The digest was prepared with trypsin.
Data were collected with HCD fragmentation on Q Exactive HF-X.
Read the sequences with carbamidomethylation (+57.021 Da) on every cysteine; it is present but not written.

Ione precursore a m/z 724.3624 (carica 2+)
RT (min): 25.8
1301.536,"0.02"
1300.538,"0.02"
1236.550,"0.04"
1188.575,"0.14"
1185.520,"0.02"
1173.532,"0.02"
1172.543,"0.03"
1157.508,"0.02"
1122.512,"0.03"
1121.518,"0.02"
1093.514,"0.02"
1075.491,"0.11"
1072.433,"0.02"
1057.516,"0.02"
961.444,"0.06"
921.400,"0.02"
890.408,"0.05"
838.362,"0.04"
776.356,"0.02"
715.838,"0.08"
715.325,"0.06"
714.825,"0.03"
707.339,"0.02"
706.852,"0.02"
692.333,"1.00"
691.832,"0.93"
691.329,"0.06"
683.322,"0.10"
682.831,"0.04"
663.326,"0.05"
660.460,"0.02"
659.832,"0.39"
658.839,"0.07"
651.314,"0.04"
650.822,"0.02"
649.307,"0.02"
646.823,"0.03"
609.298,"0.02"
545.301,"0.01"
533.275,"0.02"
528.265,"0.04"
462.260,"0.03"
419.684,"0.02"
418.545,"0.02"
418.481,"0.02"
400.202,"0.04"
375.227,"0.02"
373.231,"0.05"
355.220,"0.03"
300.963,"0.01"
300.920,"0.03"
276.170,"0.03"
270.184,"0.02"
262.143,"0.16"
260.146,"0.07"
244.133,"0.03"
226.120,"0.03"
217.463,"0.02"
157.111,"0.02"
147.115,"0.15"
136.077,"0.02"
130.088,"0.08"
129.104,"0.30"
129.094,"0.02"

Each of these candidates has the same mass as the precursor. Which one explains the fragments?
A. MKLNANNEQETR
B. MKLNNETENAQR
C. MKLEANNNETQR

(A)
How many b and y ions match? 11 for A, 6 for B and 6 for C.

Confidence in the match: 0.99
Marked peaks:
  157.111 y1-18
  260.146 b2
  276.170 y2
  355.220 b3-18
  373.231 b3
  533.275 y4
  658.839 y11^2
  776.356 y6
  890.408 y7
  961.444 y8
  1075.491 y9
  1172.543 b10
  1188.575 y10
Looks chimeric with: RNEQYM(ox)M(ox)SLDK (2+), giving y1 147.115, y2 262.143, y3 375.227, b3 400.202, y4 462.260, y5 609.298, b5 691.329, b6 838.362, b8 1072.433, b9 1185.520, b10 1300.538